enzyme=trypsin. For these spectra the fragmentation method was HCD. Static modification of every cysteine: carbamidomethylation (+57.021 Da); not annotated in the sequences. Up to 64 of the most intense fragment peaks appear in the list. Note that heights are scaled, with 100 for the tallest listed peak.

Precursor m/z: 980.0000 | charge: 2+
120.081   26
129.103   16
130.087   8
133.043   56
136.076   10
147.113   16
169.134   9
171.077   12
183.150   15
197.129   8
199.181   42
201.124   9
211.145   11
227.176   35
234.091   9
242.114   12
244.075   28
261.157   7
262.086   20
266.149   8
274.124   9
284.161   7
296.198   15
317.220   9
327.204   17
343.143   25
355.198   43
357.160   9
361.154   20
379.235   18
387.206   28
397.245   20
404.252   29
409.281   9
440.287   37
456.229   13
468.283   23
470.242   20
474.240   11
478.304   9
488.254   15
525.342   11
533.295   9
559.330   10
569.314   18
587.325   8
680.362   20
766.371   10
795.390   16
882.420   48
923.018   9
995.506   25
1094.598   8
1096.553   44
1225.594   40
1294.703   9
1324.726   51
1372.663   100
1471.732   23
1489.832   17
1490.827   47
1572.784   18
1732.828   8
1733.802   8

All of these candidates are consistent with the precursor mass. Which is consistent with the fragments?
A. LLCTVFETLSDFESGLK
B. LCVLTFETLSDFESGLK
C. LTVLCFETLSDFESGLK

A (LLCTVFETLSDFESGLK). Count of matched b and y ions: 18 for A, 13 for B and 12 for C.

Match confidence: 0.99
Peak labels: [(1372.663, "y12"), (133.043, "imm C(cam)"), (882.420, "y8"), (1096.553, "y10"), (199.181, "a2"), (1225.594, "y11"), (227.176, "b2"), (404.252, "y4"), (244.075, "int. CT-H2O"), (387.206, "b3"), (120.081, "imm F"), (995.506, "y9"), (343.143, "int. CTV-H2O"), (1471.732, "y13"), (262.086, "int. CT"), (470.242, "b4-H2O"), (361.154, "int. CTV"), (680.362, "y6"), (569.314, "b5-H2O"), (1572.784, "y14"), (129.103, "y1-H2O"), (795.390, "y7"), (147.113, "y1"), (488.254, "b4"), (474.240, "int. LCTV"), (559.330, "a5"), (234.091, "int. CT-CO"), (533.295, "y5"), (201.124, "int. TV"), (317.220, "y3"), (274.124, "int. LC"), (587.325, "b5"), (130.087, "y1-NH3"), (1732.828, "y15")]